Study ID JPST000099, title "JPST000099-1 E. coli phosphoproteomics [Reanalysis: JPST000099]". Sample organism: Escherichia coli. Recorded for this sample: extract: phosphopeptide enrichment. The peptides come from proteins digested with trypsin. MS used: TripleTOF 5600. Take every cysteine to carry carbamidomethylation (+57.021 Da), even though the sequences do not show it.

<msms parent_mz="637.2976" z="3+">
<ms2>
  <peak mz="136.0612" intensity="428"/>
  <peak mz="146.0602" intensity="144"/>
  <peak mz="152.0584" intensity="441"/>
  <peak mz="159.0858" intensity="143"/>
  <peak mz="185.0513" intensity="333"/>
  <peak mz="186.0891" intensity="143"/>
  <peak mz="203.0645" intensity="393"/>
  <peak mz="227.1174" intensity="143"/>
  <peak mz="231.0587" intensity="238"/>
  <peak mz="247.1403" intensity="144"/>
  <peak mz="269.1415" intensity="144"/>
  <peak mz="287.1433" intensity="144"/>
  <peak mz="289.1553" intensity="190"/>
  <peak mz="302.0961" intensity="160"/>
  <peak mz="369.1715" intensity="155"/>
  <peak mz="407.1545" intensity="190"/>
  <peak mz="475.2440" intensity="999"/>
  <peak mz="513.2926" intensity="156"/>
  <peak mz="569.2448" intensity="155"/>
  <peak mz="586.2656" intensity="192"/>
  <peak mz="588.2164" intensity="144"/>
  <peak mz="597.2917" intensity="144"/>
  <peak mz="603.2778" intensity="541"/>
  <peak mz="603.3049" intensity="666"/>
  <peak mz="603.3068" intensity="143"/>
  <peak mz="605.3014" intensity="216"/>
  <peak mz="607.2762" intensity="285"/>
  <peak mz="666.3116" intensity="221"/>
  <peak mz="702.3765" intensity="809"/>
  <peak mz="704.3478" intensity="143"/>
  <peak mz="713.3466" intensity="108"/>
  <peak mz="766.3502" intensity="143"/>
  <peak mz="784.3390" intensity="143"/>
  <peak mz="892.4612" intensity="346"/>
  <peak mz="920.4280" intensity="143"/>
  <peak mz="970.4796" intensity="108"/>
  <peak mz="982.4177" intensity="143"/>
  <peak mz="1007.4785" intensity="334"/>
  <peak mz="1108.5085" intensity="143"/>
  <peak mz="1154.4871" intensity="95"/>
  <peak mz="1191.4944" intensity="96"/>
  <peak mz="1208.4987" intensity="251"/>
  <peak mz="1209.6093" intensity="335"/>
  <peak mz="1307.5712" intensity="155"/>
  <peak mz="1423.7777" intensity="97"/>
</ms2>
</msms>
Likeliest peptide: DDAGQTLTTDW[Trp->Kynurenin]VQWNR (very likely, 85%)
Monoisotopic mass: 1908.8602 Da
Precursor mass error: +5.6 ppm
Backbone bonds with an ion: 8 of 15
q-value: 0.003
Species: Escherichia coli
Ion assignments: 475.2440 is y3; 603.3049 is y4; 702.3765 is y5; 1007.4785 is y7; 1108.5085 is y8; 231.0587 is b2; 302.0961 is b3; 588.2164 is b6; 1208.4987 is b11; 1307.5712 is b12; 586.2656 is y4-NH3; 784.3390 is b8-H2O; 1191.4944 is b11-NH3; 203.0645 is a2; 407.1545 is internal TDW[Trp->Kynurenin]